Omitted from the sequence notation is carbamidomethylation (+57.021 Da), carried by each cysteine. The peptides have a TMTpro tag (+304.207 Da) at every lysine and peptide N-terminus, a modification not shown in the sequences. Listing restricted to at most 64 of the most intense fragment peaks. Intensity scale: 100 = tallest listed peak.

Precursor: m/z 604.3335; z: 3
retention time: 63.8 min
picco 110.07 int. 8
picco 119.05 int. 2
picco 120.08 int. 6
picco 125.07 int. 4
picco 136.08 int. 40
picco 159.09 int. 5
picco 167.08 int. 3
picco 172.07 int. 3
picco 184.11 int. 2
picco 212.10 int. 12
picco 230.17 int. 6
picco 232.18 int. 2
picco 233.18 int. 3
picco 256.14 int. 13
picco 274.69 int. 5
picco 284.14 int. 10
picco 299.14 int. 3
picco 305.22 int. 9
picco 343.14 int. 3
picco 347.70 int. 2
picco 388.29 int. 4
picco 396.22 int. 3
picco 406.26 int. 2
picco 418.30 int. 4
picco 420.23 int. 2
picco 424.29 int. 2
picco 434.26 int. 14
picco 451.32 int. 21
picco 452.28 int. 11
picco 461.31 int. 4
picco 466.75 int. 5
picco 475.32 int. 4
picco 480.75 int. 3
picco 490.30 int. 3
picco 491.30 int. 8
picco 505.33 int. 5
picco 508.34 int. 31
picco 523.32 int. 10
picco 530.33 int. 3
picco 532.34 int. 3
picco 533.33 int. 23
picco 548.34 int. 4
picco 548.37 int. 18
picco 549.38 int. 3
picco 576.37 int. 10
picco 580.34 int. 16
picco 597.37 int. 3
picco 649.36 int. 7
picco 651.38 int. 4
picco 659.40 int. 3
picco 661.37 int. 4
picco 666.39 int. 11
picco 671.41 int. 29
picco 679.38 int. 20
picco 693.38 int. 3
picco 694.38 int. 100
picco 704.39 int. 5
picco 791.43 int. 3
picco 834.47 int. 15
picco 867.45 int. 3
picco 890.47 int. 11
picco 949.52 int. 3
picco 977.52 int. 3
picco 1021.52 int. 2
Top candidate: FAGNPWYYGK
Posterior probability: 99%
Not ruled out: none close
Modified residues: only the fixed ones; Elemental formula: C76[13C]14H125N15[15N]4O20; Calculated mass: 1809.9699 Da; Intensity explained: 61%; Bonds covered: 9 of 9; Protein: SH2/SH3 adapter protein NCK1 (NCK1, P16333); Position in protein: 277-286; Precursor neutral mass: 1809.979 Da; Order taken from the database: none
Fragment assignments: {"120.08": "immonium F", "136.08": "immonium Y", "159.09": "immonium W", "172.07": "GN internal", "184.11": "NP-CO internal", "212.10": "NP internal", "256.14": "PW-CO internal", "284.14": "PW internal", "305.22": "tag ion", "424.29": "a1", "451.32": "y1", "452.28": "b1", "508.34": "y2", "523.32": "b2", "580.34": "b3", "666.39": "a4", "671.41": "y3", "694.38": "b4", "791.43": "b5", "834.47": "y4", "949.52": "a6", "977.52": "b6"}
Probable second peptide in the scan: GVSMPNMLEPK/3 at m/z 604.34, with b2 461.31, b3 548.34, y2 548.37, b4 679.38, b6 890.47, b7 1021.52

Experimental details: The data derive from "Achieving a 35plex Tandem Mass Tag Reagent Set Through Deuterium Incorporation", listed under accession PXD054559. The biological material was derived from Homo sapiens. The sample: material: cells. The proteins had been digested by trypsin. For these spectra the fragmentation method was HCD.